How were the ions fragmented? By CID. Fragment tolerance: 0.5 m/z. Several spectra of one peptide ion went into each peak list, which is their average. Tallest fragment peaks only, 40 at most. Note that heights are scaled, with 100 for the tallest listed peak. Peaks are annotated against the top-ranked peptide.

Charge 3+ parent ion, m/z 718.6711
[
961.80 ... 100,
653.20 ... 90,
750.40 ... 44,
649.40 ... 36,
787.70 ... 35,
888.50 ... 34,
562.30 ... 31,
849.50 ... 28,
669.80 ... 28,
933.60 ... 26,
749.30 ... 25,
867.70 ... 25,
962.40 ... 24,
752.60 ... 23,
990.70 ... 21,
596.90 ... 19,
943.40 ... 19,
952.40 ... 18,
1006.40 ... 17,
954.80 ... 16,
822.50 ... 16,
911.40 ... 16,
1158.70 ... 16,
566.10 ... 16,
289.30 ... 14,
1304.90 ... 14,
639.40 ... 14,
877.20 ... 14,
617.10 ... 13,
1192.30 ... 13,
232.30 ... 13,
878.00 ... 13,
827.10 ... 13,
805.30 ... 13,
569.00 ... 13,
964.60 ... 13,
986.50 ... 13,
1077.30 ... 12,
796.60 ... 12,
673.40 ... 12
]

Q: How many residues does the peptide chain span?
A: Its length is 20 residues.

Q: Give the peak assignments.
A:
ion	m/z
y2	232.30
y3	289.30
y5	562.30
b11^2	596.90
y6	649.40
b12^2	653.20
y7	750.40
y8	849.50
b16^2	877.20
b17^2	933.60
y18^2 or b18^2	961.80
b19^2	990.70
b9	1006.40

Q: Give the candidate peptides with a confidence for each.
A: {"TMVEQSC(+57.02)GIADLVTSC(+57.02)LGGR": "almost certain"}

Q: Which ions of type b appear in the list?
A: b9, b11, b12, b16, b17 and b19.